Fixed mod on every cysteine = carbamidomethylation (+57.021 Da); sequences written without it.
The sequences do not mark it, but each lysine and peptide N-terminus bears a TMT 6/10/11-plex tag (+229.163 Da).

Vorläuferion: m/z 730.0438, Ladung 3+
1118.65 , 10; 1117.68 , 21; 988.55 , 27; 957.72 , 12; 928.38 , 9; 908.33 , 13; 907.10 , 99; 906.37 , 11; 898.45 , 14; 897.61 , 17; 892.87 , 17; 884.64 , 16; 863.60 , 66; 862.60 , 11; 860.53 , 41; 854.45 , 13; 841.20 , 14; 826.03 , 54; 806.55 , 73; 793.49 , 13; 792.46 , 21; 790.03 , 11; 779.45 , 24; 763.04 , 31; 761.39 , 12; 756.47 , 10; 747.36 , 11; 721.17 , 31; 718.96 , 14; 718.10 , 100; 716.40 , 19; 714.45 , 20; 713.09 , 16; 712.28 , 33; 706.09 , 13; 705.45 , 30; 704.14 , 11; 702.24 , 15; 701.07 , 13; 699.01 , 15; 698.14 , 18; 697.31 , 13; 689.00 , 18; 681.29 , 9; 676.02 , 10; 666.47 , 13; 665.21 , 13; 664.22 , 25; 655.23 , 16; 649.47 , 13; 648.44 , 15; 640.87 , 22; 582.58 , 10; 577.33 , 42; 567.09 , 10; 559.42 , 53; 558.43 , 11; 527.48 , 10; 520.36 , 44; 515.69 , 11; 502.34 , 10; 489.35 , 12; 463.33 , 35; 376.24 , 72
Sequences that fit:
1) FQELIQEYEDSGGSK - 0.99
Formula: C91[13C]8H152N20[15N]2O33; Calculated mass: 2187.1101 Da; Backbone bonds with an ion: 12 of 14; Measured neutral mass: 2187.110 Da
Matched peaks: y1 at 376.24 | y2 at 463.33 | y3-H2O at 502.34 | y3 at 520.36 | b7(2+) at 559.42 | y4 at 577.33 | b8(2+) at 640.87 | b9(2+) at 705.45 | y11(2+) at 721.17 | b4 at 747.36 | y6-H2O at 761.39 | b10(2+) at 763.04 | y6 at 779.45 | b11(2+) at 806.55 | b12-H2O(2+) at 826.03 | b13-H2O(2+) at 854.45 | b5 at 860.53 | b13(2+) at 863.60 | y14(2+) at 906.37 | b14(2+) at 907.10 | b6 at 988.55 | b7 at 1117.68 | b7 iso1 at 1118.65

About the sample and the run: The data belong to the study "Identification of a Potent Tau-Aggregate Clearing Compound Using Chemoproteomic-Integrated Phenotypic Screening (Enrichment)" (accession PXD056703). The sample was obtained from Homo sapiens. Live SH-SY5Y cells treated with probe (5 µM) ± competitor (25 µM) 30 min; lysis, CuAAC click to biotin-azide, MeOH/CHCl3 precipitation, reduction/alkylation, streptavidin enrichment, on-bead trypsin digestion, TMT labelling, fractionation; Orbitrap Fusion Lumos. Recorded for this sample: strain: SH-SY5Y; material: cell lysate; extract: streptavidin enrichment of probe-labelled proteins. Protein cleavage by trypsin. For these measurements the instrument was Orbitrap Fusion Lumos and fragmentation was done by CID. Fragment tolerance: 0.5 m/z.